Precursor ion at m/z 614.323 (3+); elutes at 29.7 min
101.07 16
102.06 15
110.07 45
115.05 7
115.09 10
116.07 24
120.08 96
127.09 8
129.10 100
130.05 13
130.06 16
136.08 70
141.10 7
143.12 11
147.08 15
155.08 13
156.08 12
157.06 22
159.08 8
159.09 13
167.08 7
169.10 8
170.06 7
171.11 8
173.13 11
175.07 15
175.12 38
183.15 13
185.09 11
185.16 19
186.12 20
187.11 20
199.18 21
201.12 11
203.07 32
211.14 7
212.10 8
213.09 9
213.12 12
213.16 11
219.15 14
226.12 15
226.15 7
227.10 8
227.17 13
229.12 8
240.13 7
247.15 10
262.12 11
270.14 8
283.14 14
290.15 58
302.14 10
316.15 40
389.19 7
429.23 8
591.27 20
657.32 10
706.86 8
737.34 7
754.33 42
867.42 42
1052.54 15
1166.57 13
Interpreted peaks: 175.12 (y1 +R), 290.15 (y2 +D), 591.27 (y5 +SVD), 754.33 (y6 +Y), 867.42 (y7 +L), 1052.54 (y9 +GK), 1166.57 (y10 +N), 657.32 (y11^2 +F), 706.86 (y12^2 +V), 203.07 (b2 +SD), 316.15 (b3 +L), 429.23 (b4 +I), 175.07 (a2), 169.10 (internal-SV-18), 185.16 (internal-IV-28), 186.12 (internal-GK), 187.11 (internal-SV), 199.18 (internal-LI-28), 201.12 (internal-DL-28), 213.16 (internal-IV), 219.15 (internal-VF-28), 227.17 (internal-LI), 229.12 (internal-DL), 247.15 (internal-VF), 262.12 (internal-FN), 120.08 (F immonium), 136.08 (Y immonium)
Candidates, best first:
  SDLIVFNGKLYSVDDR	99%
PTMs: none
Calculated monoisotopic mass: 1839.9367 Da
Explained intensity: 56%
Source protein: Soluble calcium-activated nucleotidase 1 (CANT1, Q8WVQ1)
Location: 168-183
Measured neutral mass: 1839.947 Da
Order not fixed by the main ion series: S1-D2, G8-K9, S12-D14

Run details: Sample from Homo sapiens. Sample details: strain: EBV-transformed B-lymphoblastoid cell line; material: cells; medium: RPMI with 10% fetal calf serum; extract: HLA-DQ bound peptides, anti-DQ affinity purification and acid elution; method: nano-LC C18, Q Exactive data-dependent acquisition, positive mode. Fragmentation = HCD.